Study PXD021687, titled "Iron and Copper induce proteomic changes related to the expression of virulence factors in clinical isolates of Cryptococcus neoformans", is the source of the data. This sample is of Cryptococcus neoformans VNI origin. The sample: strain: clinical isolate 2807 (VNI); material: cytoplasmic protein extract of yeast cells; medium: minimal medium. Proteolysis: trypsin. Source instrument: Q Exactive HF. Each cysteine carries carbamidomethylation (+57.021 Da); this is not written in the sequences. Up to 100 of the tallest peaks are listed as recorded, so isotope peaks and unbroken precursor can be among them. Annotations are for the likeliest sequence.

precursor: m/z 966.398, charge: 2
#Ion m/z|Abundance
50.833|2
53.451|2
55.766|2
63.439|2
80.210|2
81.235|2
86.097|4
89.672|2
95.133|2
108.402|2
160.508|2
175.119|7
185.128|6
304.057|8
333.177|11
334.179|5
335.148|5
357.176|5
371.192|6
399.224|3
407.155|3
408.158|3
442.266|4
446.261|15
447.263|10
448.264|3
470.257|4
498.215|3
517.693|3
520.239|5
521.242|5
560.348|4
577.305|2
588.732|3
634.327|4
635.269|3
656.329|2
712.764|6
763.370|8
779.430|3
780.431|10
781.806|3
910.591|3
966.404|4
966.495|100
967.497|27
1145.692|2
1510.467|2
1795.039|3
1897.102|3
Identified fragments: y1 +R (175.12) | y2 +C (335.15) | y3 +Y (498.22) | y4 +H (635.27) | b2 +IA (185.13) | b4 +AD (371.19) | b5 +V (470.26) | b7 +GE (656.33) | a5 (442.27) | internal AADV (357.18) | immonium L/I (86.10)
Peptide call: IAADVGETCGYCHYCR
Assignment confidence: secure, 99%
Not ruled out: none found
Monoisotopic mass: 1930.7760 Da
Intensity explained: 15%
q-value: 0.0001
Protein match: Chlorophyll synthesis pathway protein BchC (CNAG_01558, J9VU15)
Neutral mass: 1930.781 Da
Order not fixed by the main ion series: I1-A2, A3-D4, G6-E7, T8-C12